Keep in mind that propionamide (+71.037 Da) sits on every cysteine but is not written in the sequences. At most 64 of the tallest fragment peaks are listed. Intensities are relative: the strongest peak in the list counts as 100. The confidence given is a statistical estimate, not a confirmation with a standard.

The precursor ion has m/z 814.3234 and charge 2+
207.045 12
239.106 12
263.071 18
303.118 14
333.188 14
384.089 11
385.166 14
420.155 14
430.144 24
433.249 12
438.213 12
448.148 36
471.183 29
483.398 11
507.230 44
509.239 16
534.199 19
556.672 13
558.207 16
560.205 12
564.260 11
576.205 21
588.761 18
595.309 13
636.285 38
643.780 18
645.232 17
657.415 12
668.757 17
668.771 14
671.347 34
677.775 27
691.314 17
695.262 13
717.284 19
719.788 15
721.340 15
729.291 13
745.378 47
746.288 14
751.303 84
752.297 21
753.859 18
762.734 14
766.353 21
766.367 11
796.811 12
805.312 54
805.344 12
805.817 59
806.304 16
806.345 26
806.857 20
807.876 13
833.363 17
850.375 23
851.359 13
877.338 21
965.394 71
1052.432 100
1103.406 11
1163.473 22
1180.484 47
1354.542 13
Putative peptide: GDTCQSDVDECSAR
Chance of being right: 99%
Not ruled out: none
PTMs: only the fixed ones
Precursor mass error: +4.4 ppm
Share of listed intensity explained: 54%
Protein match: Epidermal growth factor-like protein 7 (EGFL7, Q9UHF1)
Order not fixed by the main ion series: G1-T3, S12-R14
Peak labels:
207.045 12 ?
239.106 12 ?
263.071 18 ?
303.118 14 ?
333.188 14 y3
384.089 11 ?
385.166 14 ?
420.155 14 a4
430.144 24 b4-H2O
433.249 12 ?
438.213 12 ?
448.148 36 b4
471.183 29 ?
483.398 11 ?
507.230 44 y4
509.239 16 ?
534.199 19 ?
556.672 13 ?
558.207 16 b5-H2O
560.205 12 ?
564.260 11 ?
576.205 21 b5
588.761 18 ?
595.309 13 ?
636.285 38 y5
643.780 18 ?
645.232 17 b6-H2O
657.415 12 ?
668.757 17 ?
668.771 14 y11-H2O^2
671.347 34 ?
677.775 27 y11^2
691.314 17 ?
695.262 13 ?
717.284 19 ?
719.788 15 y12-NH3^2
721.340 15 ?
729.291 13 ?
745.378 47 ?
746.288 14 ?
751.303 84 y6
752.297 21 ?
753.859 18 ?
762.734 14 ?
766.353 21 ?
766.367 11 ?
796.811 12 ?
805.312 54 precursor-H2O^2
805.344 12 ?
805.817 59 precursor-NH3^2
806.304 16 ?
806.345 26 ?
806.857 20 ?
807.876 13 ?
833.363 17 ?
850.375 23 y7
851.359 13 ?
877.338 21 b8
965.394 71 y8
1052.432 100 y9
1103.406 11 b10-H2O
1163.473 22 y10-NH3
1180.484 47 y10
1354.542 13 y11

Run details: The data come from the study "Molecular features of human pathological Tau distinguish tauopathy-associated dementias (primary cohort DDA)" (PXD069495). Species of origin: Homo sapiens. Conditions of this sample: material: cerebral cortex; clinical group: chronic traumatic encephalopathy; extract: sarkosyl-insoluble fraction. Proteins were digested with trypsin. Instrument used: timsTOF Pro.